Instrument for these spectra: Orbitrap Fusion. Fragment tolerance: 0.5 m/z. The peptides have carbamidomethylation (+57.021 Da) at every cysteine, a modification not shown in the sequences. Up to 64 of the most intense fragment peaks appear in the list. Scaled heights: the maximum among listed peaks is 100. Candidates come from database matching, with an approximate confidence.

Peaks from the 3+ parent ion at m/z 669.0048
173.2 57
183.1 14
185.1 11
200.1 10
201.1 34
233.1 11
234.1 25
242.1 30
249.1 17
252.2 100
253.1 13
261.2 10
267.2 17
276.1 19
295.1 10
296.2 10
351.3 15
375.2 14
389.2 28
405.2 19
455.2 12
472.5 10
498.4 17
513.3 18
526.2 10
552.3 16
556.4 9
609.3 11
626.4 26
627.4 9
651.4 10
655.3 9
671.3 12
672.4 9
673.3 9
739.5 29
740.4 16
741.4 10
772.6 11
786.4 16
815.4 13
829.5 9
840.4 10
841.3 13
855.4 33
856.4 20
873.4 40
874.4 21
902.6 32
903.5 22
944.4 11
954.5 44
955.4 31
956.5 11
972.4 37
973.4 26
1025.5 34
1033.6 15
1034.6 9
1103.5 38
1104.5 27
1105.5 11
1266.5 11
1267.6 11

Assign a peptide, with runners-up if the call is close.
SLFAHDDSVMYLQFVPK(+8)
Assignment confidence: very high

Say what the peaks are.
252.2: y2 | 351.3: y3 | 498.4: y4 | 626.4: y5 | 739.5: y6 | 902.6: y7 | 1033.6: y8 | 829.5: y14(2+) | 201.1: b2 | 556.4: b5 | 671.3: b6 | 786.4: b7 | 873.4: b8 | 972.4: b9 | 1103.5: b10 | 552.3: b10(2+) | 1266.5: b11 | 234.1: y2-18 | 609.3: y5-17 | 183.1: b2-18 | 855.4: b8-18 | 954.5: b9-18 | 173.2: a2 | 627.4: y5 13C | 740.4: y6 13C | 856.4: b8-18 13C | 874.4: b8 13C | 903.5: y7 13C | 955.4: b9-18 13C | 973.4: b9 13C | 1034.6: y8 13C | 1104.5: b10 13C

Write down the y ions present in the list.
y2, y3, y4, y5, y6, y7, y8 and y14.

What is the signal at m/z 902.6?
The signal at m/z 902.6 is annotated y7: the last 7 residues (YLQFVPK), charge 1+.